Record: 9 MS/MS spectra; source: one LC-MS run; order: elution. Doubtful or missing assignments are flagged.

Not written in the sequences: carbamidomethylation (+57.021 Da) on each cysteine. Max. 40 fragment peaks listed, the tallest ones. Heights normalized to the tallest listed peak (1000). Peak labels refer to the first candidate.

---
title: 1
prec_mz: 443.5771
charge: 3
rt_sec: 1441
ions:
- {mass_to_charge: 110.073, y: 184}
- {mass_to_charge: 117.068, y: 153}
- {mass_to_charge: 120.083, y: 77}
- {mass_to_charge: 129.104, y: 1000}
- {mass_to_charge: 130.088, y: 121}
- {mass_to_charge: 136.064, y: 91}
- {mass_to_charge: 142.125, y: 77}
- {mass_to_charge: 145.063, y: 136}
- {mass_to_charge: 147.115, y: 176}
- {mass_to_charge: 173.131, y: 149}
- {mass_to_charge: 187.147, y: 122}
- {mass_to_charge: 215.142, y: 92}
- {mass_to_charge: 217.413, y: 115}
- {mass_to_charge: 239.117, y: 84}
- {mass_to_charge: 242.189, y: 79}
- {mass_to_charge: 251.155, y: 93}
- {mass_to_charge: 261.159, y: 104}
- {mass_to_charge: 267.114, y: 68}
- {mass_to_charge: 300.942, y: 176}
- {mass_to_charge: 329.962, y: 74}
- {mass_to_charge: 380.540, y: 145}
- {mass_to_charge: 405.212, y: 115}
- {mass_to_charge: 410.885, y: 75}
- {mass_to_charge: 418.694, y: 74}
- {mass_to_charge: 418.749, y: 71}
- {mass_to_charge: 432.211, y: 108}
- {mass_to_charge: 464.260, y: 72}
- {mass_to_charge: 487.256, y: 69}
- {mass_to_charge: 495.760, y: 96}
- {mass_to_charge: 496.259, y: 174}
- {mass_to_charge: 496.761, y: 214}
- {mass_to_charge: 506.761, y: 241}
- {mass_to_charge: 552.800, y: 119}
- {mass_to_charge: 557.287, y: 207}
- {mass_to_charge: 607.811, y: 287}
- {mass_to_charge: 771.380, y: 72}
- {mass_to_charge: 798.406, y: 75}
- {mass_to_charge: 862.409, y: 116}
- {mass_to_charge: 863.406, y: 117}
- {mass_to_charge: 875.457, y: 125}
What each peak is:
y1 +K: 147.115
y2 +N: 261.159
y7: 875.457
y8++ +H: 506.761
y9++ +T: 557.287
y10++ +T: 607.811
b2 +LT: 215.142
y1-H2O: 129.104
y1-NH3: 130.088
a2: 187.147
immonium H: 110.073
Candidate: LTTHELDKENK as its M+1 isotope
Certainty: 0.99
Competing matches: none

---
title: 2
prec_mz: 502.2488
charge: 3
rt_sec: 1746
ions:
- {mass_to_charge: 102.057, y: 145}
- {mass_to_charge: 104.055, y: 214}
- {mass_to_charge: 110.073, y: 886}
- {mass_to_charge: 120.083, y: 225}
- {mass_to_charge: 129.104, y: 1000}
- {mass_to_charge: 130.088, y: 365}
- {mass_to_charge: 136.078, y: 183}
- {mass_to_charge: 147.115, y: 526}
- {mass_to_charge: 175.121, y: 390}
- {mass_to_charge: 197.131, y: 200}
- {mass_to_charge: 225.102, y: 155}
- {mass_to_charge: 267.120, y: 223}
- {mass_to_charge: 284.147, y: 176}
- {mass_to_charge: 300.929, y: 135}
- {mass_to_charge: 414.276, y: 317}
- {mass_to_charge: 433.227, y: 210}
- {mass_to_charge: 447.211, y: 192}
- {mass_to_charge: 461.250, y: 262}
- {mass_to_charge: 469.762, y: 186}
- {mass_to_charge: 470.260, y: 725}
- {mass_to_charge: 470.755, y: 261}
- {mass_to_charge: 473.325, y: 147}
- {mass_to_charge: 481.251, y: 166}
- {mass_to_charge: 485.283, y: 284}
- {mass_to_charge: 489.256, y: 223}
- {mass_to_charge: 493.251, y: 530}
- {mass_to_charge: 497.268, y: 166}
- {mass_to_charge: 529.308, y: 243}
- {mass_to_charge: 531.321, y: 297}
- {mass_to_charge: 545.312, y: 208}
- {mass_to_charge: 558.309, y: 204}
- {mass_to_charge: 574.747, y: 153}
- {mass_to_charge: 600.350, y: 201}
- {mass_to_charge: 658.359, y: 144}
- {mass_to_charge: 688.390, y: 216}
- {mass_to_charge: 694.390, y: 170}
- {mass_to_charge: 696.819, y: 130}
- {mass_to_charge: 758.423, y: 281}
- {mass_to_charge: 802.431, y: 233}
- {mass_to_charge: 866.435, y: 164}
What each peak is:
y1 +K: 147.115
y4 +GPI: 414.276
y5 +N[Deamidated]: 529.308
b10++: 574.747
y1-NH3: 130.088
immonium M: 104.055
immonium H: 110.073
immonium F: 120.083
Candidate: TM[Oxidation]EKHDFAN[Deamidated]GPIK
Certainty: 0.40
Competing matches: none

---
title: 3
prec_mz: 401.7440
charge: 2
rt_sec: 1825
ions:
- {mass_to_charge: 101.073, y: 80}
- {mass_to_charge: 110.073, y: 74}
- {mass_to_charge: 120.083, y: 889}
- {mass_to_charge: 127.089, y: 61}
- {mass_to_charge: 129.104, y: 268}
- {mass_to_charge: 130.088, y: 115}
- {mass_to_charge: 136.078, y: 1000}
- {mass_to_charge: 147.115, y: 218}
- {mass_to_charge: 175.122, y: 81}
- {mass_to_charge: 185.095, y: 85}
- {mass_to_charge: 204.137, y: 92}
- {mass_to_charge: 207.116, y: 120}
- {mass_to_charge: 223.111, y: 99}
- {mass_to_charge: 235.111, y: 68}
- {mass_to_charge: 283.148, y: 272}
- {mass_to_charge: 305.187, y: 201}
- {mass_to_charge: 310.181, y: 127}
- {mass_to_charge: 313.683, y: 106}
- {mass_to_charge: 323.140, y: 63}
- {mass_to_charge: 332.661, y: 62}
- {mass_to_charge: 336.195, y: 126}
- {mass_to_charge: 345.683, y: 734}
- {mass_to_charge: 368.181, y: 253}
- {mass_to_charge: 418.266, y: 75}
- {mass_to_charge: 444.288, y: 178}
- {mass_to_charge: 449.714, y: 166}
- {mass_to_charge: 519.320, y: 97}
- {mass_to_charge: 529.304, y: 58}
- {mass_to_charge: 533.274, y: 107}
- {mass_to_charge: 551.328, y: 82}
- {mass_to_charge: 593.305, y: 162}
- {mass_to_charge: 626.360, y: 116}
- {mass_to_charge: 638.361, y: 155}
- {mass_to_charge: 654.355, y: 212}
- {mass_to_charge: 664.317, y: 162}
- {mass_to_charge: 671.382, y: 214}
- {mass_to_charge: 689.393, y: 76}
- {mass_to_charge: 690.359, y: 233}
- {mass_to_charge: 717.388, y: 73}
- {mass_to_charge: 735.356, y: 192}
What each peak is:
y1 +K: 147.115
y2 +G: 204.137
y3 +T: 305.187
y5 +TI: 519.320
y7 +ST[Dehydrated]: 689.393
y1-H2O: 129.104
y1-NH3: 130.088
y7-H2O: 671.382
y7-H2O++: 336.195
b7-H2O: 638.361
Candidate: IST[Dehydrated]TITGK
Certainty: 0.60
Competing matches: IS[Dehydrated]TTITGK (confidence 0.25)

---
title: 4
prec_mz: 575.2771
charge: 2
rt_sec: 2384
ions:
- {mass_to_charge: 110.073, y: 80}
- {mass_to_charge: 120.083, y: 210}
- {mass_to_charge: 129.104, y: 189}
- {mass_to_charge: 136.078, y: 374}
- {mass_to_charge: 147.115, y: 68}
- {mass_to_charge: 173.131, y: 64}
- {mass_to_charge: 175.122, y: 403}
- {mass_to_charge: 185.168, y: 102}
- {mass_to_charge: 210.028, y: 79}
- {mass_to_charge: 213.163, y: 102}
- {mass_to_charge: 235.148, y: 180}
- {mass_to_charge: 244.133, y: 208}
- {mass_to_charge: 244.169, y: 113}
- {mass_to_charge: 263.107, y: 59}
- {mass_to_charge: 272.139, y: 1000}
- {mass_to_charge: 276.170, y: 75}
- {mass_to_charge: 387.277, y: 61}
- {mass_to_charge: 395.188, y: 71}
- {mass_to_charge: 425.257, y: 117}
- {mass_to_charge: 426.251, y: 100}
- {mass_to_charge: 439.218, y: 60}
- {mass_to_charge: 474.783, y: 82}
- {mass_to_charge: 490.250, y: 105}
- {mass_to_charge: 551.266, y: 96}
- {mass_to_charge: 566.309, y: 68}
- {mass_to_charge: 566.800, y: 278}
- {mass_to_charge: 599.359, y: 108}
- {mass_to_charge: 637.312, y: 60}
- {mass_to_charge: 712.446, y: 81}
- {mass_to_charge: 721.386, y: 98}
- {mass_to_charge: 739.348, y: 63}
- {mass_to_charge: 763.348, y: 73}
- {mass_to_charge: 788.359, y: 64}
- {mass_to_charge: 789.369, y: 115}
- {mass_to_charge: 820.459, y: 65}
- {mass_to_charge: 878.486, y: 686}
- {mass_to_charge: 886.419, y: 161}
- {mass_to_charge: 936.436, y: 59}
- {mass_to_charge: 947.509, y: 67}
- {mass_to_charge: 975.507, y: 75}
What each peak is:
y1 +R: 175.122
y6: 739.348
y7 +F: 886.419
a2: 235.148
immonium F: 120.083
immonium Y: 136.078
Candidate: VYFDNTAYR as its M+1 isotope
Certainty: 0.35
Competing matches: none

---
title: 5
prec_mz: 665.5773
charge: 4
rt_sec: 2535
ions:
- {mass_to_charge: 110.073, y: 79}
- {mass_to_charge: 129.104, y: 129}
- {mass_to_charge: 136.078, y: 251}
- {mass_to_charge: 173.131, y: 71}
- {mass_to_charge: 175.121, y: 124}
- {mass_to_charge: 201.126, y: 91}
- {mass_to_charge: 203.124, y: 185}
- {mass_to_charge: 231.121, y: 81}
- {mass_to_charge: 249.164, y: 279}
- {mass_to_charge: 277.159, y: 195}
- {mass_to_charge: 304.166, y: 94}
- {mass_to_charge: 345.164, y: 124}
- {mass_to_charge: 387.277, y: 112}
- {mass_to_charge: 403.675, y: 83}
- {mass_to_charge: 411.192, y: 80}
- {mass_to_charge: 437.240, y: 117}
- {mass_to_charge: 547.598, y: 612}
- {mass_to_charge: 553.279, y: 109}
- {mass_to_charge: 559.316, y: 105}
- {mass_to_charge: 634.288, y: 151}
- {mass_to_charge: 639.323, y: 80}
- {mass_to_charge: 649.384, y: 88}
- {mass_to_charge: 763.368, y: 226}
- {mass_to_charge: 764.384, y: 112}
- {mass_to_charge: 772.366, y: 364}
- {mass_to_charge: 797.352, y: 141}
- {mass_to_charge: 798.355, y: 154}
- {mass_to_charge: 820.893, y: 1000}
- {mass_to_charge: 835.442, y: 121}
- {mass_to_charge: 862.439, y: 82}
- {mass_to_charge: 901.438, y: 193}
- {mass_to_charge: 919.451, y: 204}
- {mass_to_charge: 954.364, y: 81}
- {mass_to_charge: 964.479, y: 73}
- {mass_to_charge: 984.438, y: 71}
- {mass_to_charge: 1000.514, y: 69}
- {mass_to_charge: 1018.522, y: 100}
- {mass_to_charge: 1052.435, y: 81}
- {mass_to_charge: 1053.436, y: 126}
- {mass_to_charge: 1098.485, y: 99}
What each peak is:
y1 +R: 175.121
y3 +IV: 387.277
y7: 835.442
y8 +E: 964.479
y13++: 772.366
y14++ +P: 820.893
y14+++: 547.598
b9: 919.451
b10 +V: 1018.522
b9-H2O: 901.438
b10-H2O: 1000.514
int TV-CO: 173.131
int TV: 201.126
int PPTD: 411.192
immonium H: 110.073
Candidate: GSESVKTETVPPTDEHEADFDIVR as its M+1 isotope
Certainty: 0.90
Competing matches: none

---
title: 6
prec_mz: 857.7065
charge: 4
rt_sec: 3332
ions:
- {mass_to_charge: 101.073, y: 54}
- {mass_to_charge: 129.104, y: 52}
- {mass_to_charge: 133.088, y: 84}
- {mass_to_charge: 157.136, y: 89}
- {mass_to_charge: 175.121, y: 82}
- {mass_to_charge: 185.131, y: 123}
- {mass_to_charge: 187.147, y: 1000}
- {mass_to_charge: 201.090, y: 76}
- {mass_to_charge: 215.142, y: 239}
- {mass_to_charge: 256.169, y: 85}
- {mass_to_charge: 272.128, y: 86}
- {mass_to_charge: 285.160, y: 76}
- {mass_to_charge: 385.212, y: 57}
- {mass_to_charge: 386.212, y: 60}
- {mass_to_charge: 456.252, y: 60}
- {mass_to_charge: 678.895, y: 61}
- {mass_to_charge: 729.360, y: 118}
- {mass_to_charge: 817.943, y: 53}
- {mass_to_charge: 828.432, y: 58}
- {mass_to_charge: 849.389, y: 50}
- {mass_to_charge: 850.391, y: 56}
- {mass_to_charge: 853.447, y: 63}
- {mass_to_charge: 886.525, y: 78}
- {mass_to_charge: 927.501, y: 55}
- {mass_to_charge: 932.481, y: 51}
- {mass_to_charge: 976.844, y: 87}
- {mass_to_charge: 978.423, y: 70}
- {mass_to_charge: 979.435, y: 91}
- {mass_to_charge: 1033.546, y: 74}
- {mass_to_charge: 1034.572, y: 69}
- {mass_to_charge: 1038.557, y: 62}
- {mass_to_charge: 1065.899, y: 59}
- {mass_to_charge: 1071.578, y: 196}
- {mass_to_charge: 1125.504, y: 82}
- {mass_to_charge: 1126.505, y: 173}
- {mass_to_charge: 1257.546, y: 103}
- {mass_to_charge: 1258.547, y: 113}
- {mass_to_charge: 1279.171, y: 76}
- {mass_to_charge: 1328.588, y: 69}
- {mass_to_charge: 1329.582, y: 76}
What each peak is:
y1 +R: 175.121
y8: 886.525
y12++: 678.895
y14++ +YD: 817.943
y16++ +ND: 932.481
y18++ +LV: 1038.557
y23++: 1279.171
y26+++ +EEI: 976.844
y28+++ +GL: 1033.546
b2 +TI: 215.142
b4 +NG: 386.212
b8-NH3: 853.447
a2: 187.147
int ING: 285.160
Candidate: TINGLEEISSGHLLVNDYDLNDKGTNINIVR as its M+1 isotope
Certainty: 0.80
Competing matches: TIN[Deamidated]GLEEISSGHLLVNDYDLNDKGTNINIVR (confidence 0.10)

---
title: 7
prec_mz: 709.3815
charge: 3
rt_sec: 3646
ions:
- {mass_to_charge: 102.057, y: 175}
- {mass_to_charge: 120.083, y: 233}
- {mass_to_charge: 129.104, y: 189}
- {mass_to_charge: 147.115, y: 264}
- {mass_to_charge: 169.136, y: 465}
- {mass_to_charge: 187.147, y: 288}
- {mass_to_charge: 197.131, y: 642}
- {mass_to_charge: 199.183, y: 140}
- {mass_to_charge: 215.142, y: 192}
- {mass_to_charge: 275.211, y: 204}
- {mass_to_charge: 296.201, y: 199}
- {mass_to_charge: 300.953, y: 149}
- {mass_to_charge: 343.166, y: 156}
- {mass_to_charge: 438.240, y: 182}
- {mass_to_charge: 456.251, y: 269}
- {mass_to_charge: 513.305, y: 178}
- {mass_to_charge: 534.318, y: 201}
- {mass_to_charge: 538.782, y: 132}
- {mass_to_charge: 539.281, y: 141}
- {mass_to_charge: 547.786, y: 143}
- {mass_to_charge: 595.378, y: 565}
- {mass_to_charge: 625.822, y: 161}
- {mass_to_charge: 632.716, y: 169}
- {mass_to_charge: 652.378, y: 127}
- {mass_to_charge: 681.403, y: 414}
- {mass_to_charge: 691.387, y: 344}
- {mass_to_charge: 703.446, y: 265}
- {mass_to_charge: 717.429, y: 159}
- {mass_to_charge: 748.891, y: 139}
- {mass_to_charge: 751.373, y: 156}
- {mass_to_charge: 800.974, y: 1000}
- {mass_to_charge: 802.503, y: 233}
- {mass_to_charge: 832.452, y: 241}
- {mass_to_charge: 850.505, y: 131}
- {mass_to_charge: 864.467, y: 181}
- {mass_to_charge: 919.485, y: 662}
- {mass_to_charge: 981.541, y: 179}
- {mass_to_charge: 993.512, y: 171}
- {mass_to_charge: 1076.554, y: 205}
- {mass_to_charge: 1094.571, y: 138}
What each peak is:
y1 +K: 147.115
y6: 717.429
y7 +D: 832.452
y8 +S: 919.485
b8: 864.467
b9 +E: 993.512
b10 +T: 1094.571
b10++: 547.786
y1-H2O: 129.104
b10-H2O: 1076.554
b10-H2O++: 538.782
immonium E: 102.057
b10-H2O++ isotope: 539.281
Candidate: N[Deamidated]GVQTHLLETLSDTEQLVK
Certainty: 0.85
Competing matches: none

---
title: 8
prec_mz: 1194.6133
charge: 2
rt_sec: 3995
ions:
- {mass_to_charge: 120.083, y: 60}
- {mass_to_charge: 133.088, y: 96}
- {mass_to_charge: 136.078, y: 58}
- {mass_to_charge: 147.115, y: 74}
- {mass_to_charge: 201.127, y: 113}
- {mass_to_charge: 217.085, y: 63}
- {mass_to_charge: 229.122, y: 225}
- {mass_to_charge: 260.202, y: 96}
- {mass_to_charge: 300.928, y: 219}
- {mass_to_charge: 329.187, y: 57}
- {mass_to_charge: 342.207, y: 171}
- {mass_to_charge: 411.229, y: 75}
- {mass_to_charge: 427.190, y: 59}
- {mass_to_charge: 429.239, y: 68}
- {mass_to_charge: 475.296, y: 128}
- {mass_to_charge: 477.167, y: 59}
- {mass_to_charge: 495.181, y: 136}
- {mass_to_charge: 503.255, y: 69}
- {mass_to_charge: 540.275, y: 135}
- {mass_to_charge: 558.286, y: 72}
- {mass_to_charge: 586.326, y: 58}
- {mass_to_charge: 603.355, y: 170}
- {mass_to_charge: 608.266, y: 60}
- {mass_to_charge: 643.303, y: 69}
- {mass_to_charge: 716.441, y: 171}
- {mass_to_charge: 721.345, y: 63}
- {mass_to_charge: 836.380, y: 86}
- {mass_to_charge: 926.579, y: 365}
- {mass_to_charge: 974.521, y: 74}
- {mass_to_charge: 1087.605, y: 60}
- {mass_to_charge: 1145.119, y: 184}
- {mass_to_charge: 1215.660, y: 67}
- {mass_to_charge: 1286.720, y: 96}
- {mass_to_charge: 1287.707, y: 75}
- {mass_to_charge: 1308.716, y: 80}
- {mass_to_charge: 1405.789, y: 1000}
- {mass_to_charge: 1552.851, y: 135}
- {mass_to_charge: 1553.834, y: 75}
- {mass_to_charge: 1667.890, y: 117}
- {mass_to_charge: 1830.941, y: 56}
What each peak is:
y1 +K: 147.115
y2 +L: 260.202
y5 +GSA: 475.296
y6 +Q: 603.355
y7 +I: 716.441
y9 +PI: 926.579
y14: 1405.789
y15 +F: 1552.851
y16 +D: 1667.890
y17 +Y: 1830.941
b2 +DL: 229.122
b3 +L: 342.207
b4 +S: 429.239
b5 +E: 558.286
b6 +Y: 721.345
b7 +D: 836.380
y6-NH3: 586.326
b4-H2O: 411.229
b5-H2O: 540.275
a2: 201.127
int SE: 217.085
int GSAL: 329.187
int SEYD: 495.181
immonium F: 120.083
immonium Y: 136.078
Candidate: DLLSEYDFPGD[Dehydrated]DIPIIQGSALK
Certainty: 0.45
Competing matches: DLLSEYDFPGDD[Dehydrated]IPIIQGSALK (confidence 0.45)

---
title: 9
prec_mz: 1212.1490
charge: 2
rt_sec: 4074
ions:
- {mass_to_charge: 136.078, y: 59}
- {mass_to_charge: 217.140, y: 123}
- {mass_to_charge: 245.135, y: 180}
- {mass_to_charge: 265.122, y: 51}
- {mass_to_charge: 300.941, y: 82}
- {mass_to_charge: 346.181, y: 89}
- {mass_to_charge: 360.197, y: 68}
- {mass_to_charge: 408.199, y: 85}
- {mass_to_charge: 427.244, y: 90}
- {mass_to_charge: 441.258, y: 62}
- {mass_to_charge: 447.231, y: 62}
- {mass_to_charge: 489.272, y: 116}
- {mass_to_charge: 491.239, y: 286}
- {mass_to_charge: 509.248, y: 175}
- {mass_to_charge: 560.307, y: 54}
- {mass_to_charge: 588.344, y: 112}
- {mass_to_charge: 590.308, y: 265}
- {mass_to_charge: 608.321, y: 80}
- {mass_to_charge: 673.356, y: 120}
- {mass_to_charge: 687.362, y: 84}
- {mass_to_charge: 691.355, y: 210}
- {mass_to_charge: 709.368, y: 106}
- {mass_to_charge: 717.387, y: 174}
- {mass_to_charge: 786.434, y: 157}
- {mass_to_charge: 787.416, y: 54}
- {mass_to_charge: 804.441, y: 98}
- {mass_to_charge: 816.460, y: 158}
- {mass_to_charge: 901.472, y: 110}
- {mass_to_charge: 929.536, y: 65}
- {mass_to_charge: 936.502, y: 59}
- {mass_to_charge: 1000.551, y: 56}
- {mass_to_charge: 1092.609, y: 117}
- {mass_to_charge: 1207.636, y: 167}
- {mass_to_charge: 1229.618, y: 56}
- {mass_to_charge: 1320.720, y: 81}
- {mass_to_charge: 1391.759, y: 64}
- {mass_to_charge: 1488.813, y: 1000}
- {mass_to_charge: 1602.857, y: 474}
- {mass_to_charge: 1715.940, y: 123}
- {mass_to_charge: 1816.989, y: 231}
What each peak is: none made
Candidate: not identified

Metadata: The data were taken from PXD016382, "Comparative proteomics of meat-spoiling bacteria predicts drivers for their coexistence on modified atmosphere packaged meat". Recorded for this sample: material: bacterial cells; medium: meat simulation medium; time: exponential growth phase. Proteins were digested with trypsin. Instrument = Q Exactive HF-X; fragmentation = HCD.